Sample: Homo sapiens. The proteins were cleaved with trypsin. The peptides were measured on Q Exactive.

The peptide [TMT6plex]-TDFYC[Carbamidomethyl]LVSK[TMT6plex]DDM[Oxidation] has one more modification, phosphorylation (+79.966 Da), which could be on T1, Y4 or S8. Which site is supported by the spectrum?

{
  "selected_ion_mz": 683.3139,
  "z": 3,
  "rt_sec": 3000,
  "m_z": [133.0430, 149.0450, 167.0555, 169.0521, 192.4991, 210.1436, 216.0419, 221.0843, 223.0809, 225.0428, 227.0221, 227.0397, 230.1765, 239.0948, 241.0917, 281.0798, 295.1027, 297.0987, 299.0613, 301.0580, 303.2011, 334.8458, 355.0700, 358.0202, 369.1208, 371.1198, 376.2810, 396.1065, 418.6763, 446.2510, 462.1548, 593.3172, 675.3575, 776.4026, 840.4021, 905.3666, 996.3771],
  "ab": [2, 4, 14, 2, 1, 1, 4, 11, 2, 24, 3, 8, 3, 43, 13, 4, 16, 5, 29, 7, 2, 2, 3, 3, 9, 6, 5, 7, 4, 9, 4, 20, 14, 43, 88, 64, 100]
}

The modification is placed on Y4, which gives [TMT6plex]-TDFY[Phospho]C[Carbamidomethyl]LVSK[TMT6plex]DDM[Oxidation]. Compatible with b2 at 446.2510 and b3 at 593.3172: Y4. Not compatible: T1. y5 at 840.4021 and b5 at 996.3771: consistent with Y4, not with S8.

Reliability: 98%
Fragment assignments: 996.38 [b5], 840.40 [y5], 776.40 [y5-CH4SO], 593.32 [b3], 675.36 [int. SK[TMT6plex]DD], 446.25 [b2], 396.11 [y3], 216.04 [imm Y(ph)], 281.08 [y2], 133.04 [imm C(cam)]